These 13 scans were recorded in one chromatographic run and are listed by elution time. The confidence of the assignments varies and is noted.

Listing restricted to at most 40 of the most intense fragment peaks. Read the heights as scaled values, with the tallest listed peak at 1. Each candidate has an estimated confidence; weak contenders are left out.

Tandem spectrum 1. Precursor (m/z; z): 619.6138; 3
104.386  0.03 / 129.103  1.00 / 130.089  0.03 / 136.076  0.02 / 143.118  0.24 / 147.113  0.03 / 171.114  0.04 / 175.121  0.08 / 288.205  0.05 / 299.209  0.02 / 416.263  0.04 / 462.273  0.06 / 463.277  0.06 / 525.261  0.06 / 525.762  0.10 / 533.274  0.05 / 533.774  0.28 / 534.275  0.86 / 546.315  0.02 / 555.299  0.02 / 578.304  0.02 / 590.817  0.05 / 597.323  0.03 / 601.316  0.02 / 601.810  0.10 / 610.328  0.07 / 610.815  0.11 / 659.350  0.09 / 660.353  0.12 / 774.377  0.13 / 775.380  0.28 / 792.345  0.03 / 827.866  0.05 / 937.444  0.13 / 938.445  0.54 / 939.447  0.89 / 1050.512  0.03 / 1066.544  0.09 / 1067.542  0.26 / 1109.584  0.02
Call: TTATMMFGHEETHAHR
Match confidence: 0.60
Peak identities: y1 (175.121), y13++ (792.345), y14++ (827.866)

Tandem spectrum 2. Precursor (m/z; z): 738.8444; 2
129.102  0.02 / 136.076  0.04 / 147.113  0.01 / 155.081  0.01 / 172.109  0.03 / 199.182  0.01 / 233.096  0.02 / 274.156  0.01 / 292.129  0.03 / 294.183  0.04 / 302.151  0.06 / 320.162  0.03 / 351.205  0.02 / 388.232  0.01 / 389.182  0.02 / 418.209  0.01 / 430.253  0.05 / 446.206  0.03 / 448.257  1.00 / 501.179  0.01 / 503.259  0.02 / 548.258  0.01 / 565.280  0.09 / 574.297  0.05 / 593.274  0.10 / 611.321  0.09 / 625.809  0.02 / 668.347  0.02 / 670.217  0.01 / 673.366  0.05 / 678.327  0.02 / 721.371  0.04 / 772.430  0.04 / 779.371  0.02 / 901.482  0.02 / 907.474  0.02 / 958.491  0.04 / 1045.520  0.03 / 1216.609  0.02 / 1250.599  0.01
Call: EMGNSGEVVADNVR
Match confidence: 0.90
Peak identities: a2 (233.096), y3 (388.232), b5-H2O (501.179), y4 (503.259), y5 (574.297), y6 (673.366), y7 (772.430), y8 (901.482), y9 (958.491), y10 (1045.520), y12 (1216.609)

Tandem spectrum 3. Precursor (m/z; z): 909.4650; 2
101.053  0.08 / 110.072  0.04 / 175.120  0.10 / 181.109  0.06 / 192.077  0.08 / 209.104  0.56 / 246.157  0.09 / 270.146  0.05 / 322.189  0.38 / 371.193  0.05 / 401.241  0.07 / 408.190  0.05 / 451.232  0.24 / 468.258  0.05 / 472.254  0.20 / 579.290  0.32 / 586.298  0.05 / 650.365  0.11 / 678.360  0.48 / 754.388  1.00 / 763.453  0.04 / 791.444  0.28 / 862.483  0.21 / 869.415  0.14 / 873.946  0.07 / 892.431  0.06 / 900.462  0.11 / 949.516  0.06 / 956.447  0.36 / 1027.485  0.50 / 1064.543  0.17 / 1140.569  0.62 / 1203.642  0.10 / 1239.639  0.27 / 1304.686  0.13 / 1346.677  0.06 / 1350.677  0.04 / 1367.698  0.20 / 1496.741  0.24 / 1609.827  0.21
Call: AHLEQVLASDPANPEAR
Match confidence: 0.99
Peak identities: imm. H (110.072), y1 (175.120), a2 (181.109), b2 (209.104), y2 (246.157), b3 (322.189), LEQ internal (371.193), b4 (451.232), y4 (472.254), b5 (579.290), y5 (586.298), a6 (650.365), b6 (678.360), y7 (754.388), a7 (763.453), b7 (791.444), b8 (862.483), y8 (869.415), y16++ (873.946), parent-H2O++ (900.462), b9 (949.516), y9 (956.447), y10 (1027.485), b10 (1064.543), y11 (1140.569), y12 (1239.639), b13 (1346.677), y13-NH3 (1350.677), y13 (1367.698), y14 (1496.741), y15 (1609.827)

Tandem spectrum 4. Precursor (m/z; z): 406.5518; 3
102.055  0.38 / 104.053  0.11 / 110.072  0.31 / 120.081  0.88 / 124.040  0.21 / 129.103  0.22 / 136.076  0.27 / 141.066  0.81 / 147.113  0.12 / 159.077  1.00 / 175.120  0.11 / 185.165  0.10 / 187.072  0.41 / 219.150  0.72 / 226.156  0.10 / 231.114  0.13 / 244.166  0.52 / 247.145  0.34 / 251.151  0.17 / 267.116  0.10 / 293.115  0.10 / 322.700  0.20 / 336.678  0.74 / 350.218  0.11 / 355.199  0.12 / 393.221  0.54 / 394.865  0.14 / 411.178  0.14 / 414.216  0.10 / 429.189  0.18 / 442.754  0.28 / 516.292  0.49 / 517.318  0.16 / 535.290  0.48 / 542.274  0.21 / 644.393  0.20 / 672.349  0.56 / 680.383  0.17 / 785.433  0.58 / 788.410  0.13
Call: GEFVLHYQPK
Match confidence: 0.99
Peak identities: imm. E (102.055), imm. H (110.072), imm. F (120.081), y1-H2O (129.103), imm. Y (136.076), y1 (147.113), a2 (159.077), b2 (187.072), FV-CO internal (219.150), y2-H2O (226.156), y2 (244.166), FV internal (247.145), LH internal (251.151), y5++ (336.678), VLH internal (350.218), y3-NH3 (355.199), y6++ (393.221), LHY internal (414.216), HYQ internal (429.189), y7++ (442.754), y8++ (516.292), y4 (535.290), LHYQ internal (542.274), y5 (672.349), y6 (785.433)

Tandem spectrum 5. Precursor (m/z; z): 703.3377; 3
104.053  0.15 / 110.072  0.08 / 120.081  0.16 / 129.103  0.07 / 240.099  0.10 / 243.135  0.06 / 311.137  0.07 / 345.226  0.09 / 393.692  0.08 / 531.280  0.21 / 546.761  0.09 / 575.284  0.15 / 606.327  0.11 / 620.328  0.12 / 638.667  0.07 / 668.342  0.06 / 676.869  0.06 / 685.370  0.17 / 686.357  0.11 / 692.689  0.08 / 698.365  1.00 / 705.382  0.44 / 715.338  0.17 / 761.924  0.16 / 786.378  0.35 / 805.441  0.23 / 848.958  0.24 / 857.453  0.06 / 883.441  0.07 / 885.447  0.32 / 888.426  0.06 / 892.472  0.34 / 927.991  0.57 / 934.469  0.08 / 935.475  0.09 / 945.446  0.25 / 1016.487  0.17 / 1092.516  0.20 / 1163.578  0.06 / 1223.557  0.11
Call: VRSEGADAVMFGGYHPEASK
Match confidence: 0.90
Peak identities: imm. M (104.053), imm. H (110.072), imm. F (120.081), y1-H2O (129.103), b8++ (393.692), y5 (531.280), y10++ (546.761), y6 (668.342), b7 (715.338), b8 (786.378), a9 (857.453), b9 (885.447), y8 (888.426), y9 (945.446), b10 (1016.487), y10 (1092.516), y11 (1223.557)

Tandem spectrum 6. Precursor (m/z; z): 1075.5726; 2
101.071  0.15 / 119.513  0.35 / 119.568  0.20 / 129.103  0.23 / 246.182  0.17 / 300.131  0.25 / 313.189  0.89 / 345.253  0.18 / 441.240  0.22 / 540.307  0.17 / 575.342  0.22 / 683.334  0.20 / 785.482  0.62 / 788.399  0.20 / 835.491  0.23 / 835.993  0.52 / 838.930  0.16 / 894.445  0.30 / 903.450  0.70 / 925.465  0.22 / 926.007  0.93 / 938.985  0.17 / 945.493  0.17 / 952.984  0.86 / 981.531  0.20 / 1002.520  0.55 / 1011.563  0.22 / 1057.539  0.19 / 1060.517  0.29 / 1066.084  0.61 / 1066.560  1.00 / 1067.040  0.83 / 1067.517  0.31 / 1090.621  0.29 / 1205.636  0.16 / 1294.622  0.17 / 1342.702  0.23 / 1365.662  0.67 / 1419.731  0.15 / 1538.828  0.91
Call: GNQPSKPVHDSFAPLTEVVK
Match confidence: 0.99
Peak identities: imm. Q (101.071), y1-H2O (129.103), y2 (246.182), b3 (300.131), PSK internal (313.189), y3 (345.253), PLTEV internal (540.307), y5 (575.342), b13++ (683.334), y7 (785.482), b15++ (788.399), b16++ (838.930), b17-H2O++ (894.445), b17++ (903.450), y17++ (926.007), b9 (945.493), b18++ (952.984), y18-NH3++ (981.531), b19++ (1002.520), b10 (1060.517), parent-H2O++ (1066.560), y10 (1090.621), y11 (1205.636), b12 (1294.622), y12 (1342.702), b13 (1365.662), y14 (1538.828)

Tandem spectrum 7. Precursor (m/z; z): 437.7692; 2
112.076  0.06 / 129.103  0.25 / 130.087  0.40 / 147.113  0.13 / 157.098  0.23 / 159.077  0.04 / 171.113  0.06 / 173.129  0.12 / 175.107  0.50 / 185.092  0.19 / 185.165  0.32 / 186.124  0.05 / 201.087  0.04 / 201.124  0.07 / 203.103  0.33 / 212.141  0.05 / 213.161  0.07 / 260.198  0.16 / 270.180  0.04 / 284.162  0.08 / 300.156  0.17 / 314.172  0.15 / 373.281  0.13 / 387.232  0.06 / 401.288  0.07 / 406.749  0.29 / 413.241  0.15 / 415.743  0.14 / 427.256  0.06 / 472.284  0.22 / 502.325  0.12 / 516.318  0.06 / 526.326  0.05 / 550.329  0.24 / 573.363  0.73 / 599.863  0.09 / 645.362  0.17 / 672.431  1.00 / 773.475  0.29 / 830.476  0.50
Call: TTVAELLK
Match confidence: 0.99
Peak identities: y1-H2O (129.103), y1-NH3 (130.087), y1 (147.113), VA internal (171.113), TV-CO internal (173.129), a2 (175.107), b2-H2O (185.092), AE internal (201.087), TV internal (201.124), b2 (203.103), y2 (260.198), b3-H2O (284.162), VAE internal (300.156), AEL internal (314.172), y3 (373.281), VAEL internal (413.241), AELL internal (427.256), y4 (502.325), y5 (573.363), y6 (672.431), y7 (773.475)
Looks chimeric with: LVGVIGKEDLLR, 3+, precursor 437.94. Ions: b2 (213.161), b3 (270.180), y3 (401.288), y4 (516.318), y5 (645.362), y7 (830.476)

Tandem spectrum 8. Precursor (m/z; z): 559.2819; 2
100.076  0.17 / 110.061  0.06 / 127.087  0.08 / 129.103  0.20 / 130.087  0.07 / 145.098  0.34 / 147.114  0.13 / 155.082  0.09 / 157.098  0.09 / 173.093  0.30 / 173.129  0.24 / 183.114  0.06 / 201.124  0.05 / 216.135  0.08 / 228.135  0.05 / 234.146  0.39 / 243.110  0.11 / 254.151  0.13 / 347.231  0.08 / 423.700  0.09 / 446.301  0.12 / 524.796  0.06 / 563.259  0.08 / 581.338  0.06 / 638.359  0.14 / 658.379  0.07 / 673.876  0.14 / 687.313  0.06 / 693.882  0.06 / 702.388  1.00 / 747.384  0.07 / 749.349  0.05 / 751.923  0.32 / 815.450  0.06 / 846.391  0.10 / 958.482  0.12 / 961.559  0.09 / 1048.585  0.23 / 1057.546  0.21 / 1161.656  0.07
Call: LASPWEGMAR
Match confidence: 0.85
Peak identities: b3-H2O (254.151), y7++ (423.700), y5 (563.259), y6 (749.349), y7 (846.391)

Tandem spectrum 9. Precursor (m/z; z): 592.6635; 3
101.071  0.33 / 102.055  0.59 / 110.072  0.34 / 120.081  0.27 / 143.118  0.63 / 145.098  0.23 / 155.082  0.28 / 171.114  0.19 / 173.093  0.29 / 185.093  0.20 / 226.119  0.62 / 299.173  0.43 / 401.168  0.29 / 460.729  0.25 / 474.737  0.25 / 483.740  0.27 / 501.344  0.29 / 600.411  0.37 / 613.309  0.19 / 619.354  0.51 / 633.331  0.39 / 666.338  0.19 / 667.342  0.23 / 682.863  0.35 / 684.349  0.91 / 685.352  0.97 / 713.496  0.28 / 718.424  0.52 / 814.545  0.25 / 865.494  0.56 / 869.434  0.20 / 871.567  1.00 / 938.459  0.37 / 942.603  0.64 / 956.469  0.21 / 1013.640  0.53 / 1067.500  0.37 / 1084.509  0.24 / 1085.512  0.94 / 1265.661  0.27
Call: GIQIVGDDLFVTNTKR
Match confidence: 0.90
Peak identities: imm. Q (101.071), imm. F (120.081), a2 (143.118), b2 (171.114), b3 (299.173), GDDL internal (401.168), y5 (619.354), y11++ (633.331), y12++ (682.863), y6 (718.424), y7 (865.494), y11 (1265.661)
Looks chimeric with: ATAAGTIVGIALK, 2+, precursor 593.37. Ions: b2 (173.093), y5 (501.344), y6 (600.411), y7 (713.496), y8 (814.545), y9 (871.567), y10 (942.603), y11 (1013.640)

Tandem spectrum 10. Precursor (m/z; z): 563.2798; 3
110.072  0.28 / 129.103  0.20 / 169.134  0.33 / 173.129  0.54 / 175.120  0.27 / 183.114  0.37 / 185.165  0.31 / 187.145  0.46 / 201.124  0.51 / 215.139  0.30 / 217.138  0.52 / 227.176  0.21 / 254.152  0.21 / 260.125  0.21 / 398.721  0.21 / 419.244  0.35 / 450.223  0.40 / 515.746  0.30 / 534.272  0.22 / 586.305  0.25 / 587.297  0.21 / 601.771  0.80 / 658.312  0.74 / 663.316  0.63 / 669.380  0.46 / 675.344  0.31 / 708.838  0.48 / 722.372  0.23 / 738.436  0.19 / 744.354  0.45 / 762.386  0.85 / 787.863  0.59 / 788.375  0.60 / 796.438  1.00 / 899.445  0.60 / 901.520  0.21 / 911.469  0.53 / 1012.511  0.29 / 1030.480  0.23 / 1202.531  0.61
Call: LSATLGDMHVEDMLR
Match confidence: 0.99
Peak identities: imm. H (110.072), a2 (173.129), y1 (175.120), b2-H2O (183.114), TL-CO internal (187.145), b2 (201.124), TL internal (215.139), b3-H2O (254.152), SAT internal (260.125), y3 (419.244), y7++ (450.223), y8++ (515.746), y4 (534.272), y10++ (601.771), y11++ (658.312), y5 (663.316), y12++ (708.838), y13++ (744.354), y6 (762.386), y14++ (787.863), y7 (899.445), y8 (1030.480), y10 (1202.531)

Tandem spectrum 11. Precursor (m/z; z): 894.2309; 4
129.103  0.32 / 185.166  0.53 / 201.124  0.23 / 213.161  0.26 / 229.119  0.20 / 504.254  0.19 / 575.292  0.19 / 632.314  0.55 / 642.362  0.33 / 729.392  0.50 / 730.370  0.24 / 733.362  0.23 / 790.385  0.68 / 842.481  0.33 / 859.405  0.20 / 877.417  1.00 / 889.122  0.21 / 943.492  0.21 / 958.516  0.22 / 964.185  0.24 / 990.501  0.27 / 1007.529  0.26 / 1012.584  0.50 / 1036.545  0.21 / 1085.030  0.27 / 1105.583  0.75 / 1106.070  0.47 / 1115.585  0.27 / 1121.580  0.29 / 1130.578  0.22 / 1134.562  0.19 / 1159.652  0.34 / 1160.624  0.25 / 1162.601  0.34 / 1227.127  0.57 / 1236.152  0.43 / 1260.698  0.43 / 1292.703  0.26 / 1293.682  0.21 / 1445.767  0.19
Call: LVQDEVPADTHALSAENRIVAAIGLLSGTGAANSGR
Match confidence: 0.90
Peak identities: a2 (185.166), LS internal (201.124), b2 (213.161), EV internal (229.119), y5 (504.254), y6 (575.292), y7 (632.314), y8 (733.362), y9 (790.385), y10-H2O (859.405), y10 (877.417), y30+++ (964.185), y11 (990.501), b21++ (1115.585), b24++ (1236.152), b25++ (1292.703), y30++ (1445.767)

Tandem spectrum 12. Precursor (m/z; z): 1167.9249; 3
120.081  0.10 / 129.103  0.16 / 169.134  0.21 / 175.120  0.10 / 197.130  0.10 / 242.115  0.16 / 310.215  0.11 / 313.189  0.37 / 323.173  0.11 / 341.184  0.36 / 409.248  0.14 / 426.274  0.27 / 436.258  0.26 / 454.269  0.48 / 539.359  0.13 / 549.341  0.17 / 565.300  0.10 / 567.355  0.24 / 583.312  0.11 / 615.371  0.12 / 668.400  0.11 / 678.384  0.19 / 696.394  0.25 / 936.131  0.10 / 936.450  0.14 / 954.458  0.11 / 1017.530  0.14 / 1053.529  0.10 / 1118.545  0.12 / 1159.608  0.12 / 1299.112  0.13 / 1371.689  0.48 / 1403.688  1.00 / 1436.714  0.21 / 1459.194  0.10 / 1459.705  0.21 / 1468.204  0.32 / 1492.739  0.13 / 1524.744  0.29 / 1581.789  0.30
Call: SGPVLLEPIM(ox)DVEVVTPDEYLGDVMGDLNGRR
Match confidence: 0.90
Peak identities: PV-CO internal (169.134), y1 (175.120), PV internal (197.130), b3 (242.115), PVL internal (310.215), a4 (313.189), b4-H2O (323.173), b4 (341.184), a5 (426.274), b5-H2O (436.258), b5 (454.269), a6 (539.359), b6-H2O (549.341), b6 (567.355), y5 (615.371), a7 (668.400), b7-H2O (678.384), b7 (696.394), y17++ (954.458), y9 (1017.530), y19++ (1053.529), y25-CH4SO++ (1371.689), y25++ (1403.688), y26-H2O++ (1459.194), y26-NH3++ (1459.705), y26++ (1468.204), y27-CH4SO++ (1492.739), y27++ (1524.744)

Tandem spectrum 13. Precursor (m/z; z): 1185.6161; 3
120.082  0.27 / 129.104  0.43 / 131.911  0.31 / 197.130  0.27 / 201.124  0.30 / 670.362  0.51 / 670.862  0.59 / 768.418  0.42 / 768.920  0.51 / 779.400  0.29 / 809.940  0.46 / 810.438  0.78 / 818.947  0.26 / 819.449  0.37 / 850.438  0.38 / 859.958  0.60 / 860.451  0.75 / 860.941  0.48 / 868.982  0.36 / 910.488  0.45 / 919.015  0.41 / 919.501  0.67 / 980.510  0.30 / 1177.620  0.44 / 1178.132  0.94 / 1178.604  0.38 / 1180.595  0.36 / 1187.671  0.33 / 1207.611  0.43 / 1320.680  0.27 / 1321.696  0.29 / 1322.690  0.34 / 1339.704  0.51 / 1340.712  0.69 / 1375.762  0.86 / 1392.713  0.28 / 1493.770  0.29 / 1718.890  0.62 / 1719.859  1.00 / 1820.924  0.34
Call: ISATIVKHAMTADPVTVTPETAIDEIASLMVDSK
Match confidence: 0.90
Peak identities: y1-H2O (129.104), b2 (201.124), b13++ (670.362), b13++ 13C (670.862), b15++ (768.418), b15++ 13C (768.920), y7 (779.400), b16-H2O++ (809.940), b16-NH3++ (810.438), b16++ (818.947), b16++ 13C (819.449), y8 (850.438), b17-NH3++ (859.958), b18-NH3++ (910.488), b18++ (919.015), y11 (1207.611), y12 (1320.680), b13-H2O (1321.696), b13-NH3 (1322.690), b13 (1339.704), b13 13C (1340.712), y16 (1718.890)

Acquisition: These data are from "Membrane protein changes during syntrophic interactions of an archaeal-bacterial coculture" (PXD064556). Species listed for the study: Nitratidesulfovibrio vulgaris str. Hildenborough and Methanococcus maripaludis S2. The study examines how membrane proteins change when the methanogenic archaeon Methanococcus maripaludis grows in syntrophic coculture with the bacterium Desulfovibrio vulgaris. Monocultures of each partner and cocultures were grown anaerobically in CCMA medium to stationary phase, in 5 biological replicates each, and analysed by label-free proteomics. Sample conditions: material: whole cells; medium: CCMA medium, anaerobic, 37 °C; time: stationary phase. The proteins were cleaved with trypsin. Peptides were fragmented with HCD and the spectra were recorded on Orbitrap Exploris 480.